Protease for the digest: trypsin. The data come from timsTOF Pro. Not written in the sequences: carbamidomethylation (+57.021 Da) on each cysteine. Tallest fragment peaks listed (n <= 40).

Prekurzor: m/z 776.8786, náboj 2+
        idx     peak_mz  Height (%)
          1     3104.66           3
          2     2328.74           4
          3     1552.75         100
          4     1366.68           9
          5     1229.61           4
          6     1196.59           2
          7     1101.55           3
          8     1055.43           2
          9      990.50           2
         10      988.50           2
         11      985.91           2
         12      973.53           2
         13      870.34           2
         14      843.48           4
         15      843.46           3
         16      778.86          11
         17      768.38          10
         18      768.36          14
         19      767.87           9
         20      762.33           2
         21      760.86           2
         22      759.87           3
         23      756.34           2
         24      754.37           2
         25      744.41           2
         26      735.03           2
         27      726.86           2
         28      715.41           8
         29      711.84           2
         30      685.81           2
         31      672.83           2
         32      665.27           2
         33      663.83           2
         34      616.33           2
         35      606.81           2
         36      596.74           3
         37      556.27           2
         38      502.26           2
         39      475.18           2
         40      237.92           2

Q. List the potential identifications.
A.
1) WHQEEGAVQEALR: 99%

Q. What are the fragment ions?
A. 616.33 y5; 715.41 y6; 843.48 y8; 1101.55 y10; 1229.61 y11; 1366.68 y12; 767.87 parent-H2O++; 768.36 parent-NH3++; 1552.75 parent

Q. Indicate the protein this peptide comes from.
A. Testis-specific serine kinase substrate (Tsks, O54887), residues 334 to 346.

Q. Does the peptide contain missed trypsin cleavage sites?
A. It has none.